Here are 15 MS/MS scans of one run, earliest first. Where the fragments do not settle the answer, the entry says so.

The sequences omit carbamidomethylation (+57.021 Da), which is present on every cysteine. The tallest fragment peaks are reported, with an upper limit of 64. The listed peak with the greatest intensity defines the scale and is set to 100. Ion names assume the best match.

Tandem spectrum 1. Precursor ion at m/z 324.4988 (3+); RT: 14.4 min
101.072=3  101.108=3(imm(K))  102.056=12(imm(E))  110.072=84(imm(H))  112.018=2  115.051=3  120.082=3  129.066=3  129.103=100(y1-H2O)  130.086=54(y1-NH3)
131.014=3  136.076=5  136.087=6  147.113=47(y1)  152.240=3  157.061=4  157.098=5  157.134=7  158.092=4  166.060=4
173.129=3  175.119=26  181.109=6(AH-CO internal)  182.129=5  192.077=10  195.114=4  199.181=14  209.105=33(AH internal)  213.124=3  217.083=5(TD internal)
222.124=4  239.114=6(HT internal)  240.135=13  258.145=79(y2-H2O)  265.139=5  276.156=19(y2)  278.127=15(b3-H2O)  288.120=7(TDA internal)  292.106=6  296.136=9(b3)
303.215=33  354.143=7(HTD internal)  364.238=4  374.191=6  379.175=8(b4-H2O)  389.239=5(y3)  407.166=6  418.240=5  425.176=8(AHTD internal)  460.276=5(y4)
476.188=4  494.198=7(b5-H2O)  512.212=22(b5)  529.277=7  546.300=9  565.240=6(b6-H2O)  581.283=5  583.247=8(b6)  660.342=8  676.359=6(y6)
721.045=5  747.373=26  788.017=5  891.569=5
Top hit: SAHTDAIEK - highly likely
Formula: C40H66N12O16; Share of listed intensity explained: 67%; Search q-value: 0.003; Observed mass: 970.475 Da

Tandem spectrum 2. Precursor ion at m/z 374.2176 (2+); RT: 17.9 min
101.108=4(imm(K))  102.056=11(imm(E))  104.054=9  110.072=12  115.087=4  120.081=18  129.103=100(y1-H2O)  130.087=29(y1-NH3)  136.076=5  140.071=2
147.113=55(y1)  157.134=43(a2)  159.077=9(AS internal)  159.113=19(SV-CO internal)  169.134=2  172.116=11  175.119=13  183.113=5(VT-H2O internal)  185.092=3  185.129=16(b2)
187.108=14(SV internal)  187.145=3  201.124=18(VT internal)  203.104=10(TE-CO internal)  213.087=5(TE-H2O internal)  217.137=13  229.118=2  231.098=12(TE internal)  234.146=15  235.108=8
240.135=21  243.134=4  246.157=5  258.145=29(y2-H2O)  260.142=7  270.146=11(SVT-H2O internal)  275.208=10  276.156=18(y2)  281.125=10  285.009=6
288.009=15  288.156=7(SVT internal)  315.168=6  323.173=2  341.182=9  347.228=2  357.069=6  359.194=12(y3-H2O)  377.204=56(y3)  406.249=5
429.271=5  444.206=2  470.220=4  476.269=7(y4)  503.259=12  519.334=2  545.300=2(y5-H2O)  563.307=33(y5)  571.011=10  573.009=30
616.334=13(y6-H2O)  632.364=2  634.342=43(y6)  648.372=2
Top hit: IASVTEK - highly likely
Formula: C32H58N8O12; Share of listed intensity explained: 66%; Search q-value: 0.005; Observed mass: 746.421 Da

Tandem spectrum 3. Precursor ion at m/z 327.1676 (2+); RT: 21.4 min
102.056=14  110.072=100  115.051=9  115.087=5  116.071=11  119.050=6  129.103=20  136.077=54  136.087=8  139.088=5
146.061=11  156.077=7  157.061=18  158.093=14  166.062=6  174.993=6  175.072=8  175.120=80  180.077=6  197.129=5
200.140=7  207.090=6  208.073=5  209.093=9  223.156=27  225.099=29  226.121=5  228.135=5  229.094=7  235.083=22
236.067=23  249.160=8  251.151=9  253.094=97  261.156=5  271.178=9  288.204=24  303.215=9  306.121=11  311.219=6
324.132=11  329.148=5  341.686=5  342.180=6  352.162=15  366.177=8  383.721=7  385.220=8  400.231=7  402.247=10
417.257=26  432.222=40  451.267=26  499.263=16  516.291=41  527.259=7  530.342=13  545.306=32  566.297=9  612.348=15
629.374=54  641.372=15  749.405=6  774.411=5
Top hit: unknown
Observed mass: 652.321 Da

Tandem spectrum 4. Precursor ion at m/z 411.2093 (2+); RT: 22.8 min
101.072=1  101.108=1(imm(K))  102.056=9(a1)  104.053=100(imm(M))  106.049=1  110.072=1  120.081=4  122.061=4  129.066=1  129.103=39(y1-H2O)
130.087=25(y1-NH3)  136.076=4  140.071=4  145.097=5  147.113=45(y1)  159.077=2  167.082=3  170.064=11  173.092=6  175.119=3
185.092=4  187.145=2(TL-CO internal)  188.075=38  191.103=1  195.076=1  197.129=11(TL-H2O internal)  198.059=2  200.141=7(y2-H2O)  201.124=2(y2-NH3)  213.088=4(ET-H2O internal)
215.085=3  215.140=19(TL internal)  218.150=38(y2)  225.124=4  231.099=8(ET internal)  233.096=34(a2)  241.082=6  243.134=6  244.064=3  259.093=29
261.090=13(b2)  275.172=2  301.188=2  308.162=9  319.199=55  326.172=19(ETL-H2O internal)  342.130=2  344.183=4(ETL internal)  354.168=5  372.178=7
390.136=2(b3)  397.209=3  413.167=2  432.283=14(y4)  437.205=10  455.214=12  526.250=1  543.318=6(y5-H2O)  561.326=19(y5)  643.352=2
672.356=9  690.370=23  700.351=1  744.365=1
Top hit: EMETLAK - less likely; alternatively MEETLAK - less likely
The peaks leave doubt about the order of one residue pair.
Observed mass: 820.404 Da

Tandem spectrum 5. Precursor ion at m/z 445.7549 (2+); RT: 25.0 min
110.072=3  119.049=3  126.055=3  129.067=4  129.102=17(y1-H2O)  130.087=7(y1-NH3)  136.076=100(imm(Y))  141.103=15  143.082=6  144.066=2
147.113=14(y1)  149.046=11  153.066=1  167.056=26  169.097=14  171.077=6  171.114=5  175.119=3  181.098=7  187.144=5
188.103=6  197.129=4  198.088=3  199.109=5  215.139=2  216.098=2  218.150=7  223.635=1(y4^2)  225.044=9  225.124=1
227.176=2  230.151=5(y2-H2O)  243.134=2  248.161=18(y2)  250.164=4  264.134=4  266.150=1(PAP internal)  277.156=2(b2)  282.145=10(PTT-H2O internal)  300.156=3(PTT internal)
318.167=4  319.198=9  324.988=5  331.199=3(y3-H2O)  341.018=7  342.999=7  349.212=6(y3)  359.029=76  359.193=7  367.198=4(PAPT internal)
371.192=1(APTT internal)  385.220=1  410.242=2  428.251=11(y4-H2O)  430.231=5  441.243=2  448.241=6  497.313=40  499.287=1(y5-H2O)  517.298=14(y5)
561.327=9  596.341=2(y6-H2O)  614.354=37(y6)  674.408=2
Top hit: IYPAPTTK - highly likely
Formula: C42H67N9O12; Share of listed intensity explained: 43%; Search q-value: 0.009; Observed mass: 889.495 Da

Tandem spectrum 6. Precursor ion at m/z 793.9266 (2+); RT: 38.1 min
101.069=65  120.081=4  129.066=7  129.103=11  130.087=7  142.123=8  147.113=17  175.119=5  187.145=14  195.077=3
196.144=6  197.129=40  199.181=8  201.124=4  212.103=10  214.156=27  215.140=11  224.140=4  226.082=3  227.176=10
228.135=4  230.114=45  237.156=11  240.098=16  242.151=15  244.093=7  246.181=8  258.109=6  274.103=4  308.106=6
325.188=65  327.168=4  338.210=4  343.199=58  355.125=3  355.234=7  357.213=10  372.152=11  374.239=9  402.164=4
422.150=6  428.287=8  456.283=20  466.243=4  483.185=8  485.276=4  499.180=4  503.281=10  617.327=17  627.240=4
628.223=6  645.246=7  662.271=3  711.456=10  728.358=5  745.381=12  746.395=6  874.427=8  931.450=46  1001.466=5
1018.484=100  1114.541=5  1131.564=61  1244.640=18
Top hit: none found
Observed mass: 1585.839 Da

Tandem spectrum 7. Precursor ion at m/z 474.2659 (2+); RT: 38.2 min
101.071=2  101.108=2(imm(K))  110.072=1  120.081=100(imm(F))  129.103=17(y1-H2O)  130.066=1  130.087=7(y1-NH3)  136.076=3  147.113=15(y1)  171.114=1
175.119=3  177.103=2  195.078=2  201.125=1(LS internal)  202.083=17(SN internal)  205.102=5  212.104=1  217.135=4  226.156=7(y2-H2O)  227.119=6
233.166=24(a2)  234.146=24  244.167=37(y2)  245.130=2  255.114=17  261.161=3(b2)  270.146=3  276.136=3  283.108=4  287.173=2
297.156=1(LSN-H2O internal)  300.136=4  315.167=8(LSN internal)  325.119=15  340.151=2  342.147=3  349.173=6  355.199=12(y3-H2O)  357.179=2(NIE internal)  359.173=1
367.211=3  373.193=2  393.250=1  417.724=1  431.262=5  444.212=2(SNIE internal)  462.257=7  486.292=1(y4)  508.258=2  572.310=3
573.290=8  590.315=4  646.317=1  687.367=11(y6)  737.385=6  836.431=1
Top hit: FLSNIEPK - about even
Observed mass: 946.517 Da
Another precursor seems to contribute: NPFQLDSK/2 at m/z 474.74, with b2 212.104, y2 234.146, y3 349.173, b3 359.173, y4 462.257, y5 590.315, y6 737.385

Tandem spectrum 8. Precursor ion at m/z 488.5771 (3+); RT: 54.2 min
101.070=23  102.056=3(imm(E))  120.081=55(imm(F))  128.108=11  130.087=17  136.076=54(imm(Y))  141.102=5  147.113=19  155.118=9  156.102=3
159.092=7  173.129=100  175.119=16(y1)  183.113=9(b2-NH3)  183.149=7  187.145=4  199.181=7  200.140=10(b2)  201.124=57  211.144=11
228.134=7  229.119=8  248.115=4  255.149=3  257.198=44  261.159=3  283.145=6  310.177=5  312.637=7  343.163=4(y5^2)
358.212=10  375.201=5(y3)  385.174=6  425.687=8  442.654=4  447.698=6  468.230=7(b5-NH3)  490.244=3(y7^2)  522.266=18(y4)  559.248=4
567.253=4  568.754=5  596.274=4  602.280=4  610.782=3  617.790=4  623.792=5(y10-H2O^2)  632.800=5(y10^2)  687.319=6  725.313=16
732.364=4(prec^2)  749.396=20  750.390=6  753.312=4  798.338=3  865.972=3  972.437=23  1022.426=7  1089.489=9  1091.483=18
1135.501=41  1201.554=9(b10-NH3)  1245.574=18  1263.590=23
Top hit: KAPGMFFYFEAR - about even
Observed mass: 1462.709 Da

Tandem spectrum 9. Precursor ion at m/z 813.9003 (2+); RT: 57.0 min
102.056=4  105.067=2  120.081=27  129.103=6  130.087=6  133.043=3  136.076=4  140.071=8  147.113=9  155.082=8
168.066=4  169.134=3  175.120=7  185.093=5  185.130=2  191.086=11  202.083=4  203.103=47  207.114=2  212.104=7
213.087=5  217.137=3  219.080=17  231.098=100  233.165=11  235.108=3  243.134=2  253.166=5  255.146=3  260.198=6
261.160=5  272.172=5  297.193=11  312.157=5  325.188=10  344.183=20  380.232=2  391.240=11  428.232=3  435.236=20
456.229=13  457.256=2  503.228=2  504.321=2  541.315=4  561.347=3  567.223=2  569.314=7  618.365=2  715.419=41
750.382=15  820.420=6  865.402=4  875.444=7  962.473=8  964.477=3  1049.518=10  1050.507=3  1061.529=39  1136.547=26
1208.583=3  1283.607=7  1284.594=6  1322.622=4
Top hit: no confident match
Observed mass: 1625.786 Da

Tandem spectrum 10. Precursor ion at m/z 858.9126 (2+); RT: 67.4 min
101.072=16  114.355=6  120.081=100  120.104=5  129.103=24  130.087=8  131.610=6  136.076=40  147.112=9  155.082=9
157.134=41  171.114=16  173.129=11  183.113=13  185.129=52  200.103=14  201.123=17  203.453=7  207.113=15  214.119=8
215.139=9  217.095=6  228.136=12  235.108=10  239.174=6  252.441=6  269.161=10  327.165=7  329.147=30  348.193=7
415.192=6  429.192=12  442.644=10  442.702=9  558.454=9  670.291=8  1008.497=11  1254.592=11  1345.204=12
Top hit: no reliable match
Observed mass: 1715.811 Da

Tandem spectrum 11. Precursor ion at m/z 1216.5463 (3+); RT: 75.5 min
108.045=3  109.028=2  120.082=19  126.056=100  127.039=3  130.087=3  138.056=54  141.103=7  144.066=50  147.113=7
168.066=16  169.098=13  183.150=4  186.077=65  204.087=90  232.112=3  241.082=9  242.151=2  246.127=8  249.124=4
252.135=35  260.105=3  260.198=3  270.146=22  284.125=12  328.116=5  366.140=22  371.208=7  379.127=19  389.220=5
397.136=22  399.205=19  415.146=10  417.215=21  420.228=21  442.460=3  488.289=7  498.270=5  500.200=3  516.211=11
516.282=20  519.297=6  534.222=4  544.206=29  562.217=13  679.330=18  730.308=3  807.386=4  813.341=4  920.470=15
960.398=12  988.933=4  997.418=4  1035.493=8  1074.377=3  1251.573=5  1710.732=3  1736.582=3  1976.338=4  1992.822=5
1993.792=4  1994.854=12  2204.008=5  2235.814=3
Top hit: not identified
Observed mass: 3646.617 Da

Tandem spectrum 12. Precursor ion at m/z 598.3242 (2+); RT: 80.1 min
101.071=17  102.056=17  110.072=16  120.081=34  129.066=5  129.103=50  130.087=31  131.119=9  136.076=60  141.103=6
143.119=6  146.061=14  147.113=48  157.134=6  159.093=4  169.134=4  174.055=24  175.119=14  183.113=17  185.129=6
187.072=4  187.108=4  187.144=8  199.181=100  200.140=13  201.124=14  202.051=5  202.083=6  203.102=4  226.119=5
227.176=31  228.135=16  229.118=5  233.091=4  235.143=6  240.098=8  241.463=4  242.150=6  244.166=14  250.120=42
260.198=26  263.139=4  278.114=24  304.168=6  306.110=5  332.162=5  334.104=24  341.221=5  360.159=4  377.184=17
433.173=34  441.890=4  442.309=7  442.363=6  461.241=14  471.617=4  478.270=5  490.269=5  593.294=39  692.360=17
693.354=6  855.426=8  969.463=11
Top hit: none found
Observed mass: 1194.634 Da

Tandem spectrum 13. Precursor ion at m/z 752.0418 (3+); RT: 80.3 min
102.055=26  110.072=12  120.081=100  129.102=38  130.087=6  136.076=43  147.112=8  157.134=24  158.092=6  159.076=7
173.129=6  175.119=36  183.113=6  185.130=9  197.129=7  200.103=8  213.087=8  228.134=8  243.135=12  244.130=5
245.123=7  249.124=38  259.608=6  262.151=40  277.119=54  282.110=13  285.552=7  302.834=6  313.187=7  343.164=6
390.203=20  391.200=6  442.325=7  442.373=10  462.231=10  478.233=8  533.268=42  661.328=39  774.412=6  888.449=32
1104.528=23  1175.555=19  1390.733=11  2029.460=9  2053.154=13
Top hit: unidentified
Observed mass: 2253.104 Da

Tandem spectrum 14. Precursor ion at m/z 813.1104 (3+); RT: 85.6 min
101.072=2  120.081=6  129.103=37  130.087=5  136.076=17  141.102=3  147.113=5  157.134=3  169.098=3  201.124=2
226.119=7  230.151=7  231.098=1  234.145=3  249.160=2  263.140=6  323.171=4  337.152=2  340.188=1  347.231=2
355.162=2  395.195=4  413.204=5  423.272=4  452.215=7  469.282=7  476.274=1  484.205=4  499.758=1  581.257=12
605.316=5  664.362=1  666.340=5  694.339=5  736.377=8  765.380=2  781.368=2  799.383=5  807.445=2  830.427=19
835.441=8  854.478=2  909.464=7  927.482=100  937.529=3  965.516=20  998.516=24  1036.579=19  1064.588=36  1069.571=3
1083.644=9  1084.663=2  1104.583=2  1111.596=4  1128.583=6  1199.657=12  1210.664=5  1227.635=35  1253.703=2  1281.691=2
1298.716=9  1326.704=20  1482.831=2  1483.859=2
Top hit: unassigned
Observed mass: 2436.309 Da

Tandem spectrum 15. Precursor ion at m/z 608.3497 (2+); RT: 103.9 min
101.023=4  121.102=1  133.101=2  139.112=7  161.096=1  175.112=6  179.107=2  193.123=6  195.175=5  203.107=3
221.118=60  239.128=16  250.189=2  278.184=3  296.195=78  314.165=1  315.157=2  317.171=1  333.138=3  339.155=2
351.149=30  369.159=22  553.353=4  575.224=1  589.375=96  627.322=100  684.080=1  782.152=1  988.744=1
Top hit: unidentified
Observed mass: 1214.685 Da

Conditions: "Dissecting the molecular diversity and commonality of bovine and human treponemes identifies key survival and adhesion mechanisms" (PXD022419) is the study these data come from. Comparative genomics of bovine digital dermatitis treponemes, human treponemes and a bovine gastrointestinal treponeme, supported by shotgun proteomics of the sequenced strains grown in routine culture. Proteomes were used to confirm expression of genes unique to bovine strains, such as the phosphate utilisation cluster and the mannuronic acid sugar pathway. Recorded for this sample: organism: Treponema sp. T19; material: cell pellet. The enzyme used for digestion was trypsin. Instrument for these spectra: Q Exactive.